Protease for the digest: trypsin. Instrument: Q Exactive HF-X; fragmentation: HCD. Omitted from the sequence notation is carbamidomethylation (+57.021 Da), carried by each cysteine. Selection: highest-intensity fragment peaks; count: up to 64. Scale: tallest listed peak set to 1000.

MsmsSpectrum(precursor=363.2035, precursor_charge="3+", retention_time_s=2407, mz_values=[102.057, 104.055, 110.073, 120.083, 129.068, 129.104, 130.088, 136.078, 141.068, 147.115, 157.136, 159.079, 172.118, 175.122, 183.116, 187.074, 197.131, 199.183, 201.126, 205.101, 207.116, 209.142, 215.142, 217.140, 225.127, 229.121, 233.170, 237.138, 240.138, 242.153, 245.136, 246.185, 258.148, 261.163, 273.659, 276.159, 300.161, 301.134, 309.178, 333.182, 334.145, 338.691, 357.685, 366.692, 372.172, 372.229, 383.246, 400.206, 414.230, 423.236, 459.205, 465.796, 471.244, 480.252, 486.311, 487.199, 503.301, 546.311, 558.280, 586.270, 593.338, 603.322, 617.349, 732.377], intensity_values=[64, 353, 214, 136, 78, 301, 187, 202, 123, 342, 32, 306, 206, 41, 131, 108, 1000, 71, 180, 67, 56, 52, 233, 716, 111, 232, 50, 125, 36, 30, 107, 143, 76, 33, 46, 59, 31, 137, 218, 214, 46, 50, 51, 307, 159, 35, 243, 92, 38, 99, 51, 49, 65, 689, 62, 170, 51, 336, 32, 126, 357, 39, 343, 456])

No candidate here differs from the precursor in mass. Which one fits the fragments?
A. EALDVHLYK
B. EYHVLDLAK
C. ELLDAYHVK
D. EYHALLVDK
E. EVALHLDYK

C, namely ELLDAYHVK.

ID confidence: almost certain, 99%
Ions assigned: 147.115 is y1; 246.185 is y2; 383.246 is y3; 546.311 is y4; 273.659 is y4 2+; 617.349 is y5; 309.178 is y5 2+; 732.377 is y6; 366.692 is y6 2+; 423.236 is y7 2+; 129.104 is y1-H2O; 130.088 is y1-NH3; 357.685 is y6-H2O 2+; 414.230 is y7-H2O 2+; 225.127 is b2-H2O; 102.057 is a1; 215.142 is a2; 300.161 is int. LDA; 372.172 is int. AYH; 400.206 is int. YHV; 471.244 is int. AYHV; 487.199 is int. DAYH; 110.073 is imm. H; 136.078 is imm. Y